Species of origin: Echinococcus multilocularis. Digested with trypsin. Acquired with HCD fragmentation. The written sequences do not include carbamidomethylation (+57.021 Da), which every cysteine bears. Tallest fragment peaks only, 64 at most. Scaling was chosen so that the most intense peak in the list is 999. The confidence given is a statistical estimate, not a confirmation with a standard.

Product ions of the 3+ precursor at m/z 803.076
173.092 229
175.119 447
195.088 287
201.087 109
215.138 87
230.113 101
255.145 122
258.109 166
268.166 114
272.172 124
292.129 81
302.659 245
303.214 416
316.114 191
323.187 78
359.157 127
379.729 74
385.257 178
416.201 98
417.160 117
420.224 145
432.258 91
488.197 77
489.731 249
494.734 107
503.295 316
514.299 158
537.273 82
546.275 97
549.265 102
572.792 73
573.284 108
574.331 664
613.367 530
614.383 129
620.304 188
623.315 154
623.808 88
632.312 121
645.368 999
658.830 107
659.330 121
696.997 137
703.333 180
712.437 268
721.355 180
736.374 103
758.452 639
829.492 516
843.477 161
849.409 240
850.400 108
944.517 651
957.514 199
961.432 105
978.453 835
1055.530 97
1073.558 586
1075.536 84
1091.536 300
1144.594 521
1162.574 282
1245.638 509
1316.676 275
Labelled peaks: 173.092 -> internal-AT; 175.119 -> y1; 201.087 -> internal-EA; 230.113 -> internal-TQ; 258.109 -> internal-QE; 292.129 -> internal-YQ; 303.214 -> y2; 316.114 -> internal-AED; 323.187 -> y6++; 359.157 -> internal-TQE; 379.729 -> y7++; 416.201 -> b7-H2O++; 417.160 -> internal-TAED; 420.224 -> b3; 432.258 -> y3; 489.731 -> b8++; 503.295 -> y4; 546.275 -> b9++; 549.265 -> b4; 574.331 -> y5; 620.304 -> b5; 632.312 -> b11++; 645.368 -> y6; 658.830 -> b12-H2O++; 659.330 -> b12-H2O++ iso1; 721.355 -> b6; 758.452 -> y7; 829.492 -> y8; 849.409 -> b7; 944.517 -> y9; 961.432 -> b8-NH3; 978.453 -> b8; 1073.558 -> y10; 1091.536 -> b9; 1144.594 -> y11; 1162.574 -> b10; 1245.638 -> y12; 1316.676 -> y13
ID: KYQEATQELATAEDALAAAEKR [99%]
Modifications: none | Molecular formula: C102H167N29O38 | Theoretical neutral mass: 2406.2027 Da | From protein: Tropomyosin 2 (tpm2, B8ZWJ6) | Residues: 128-149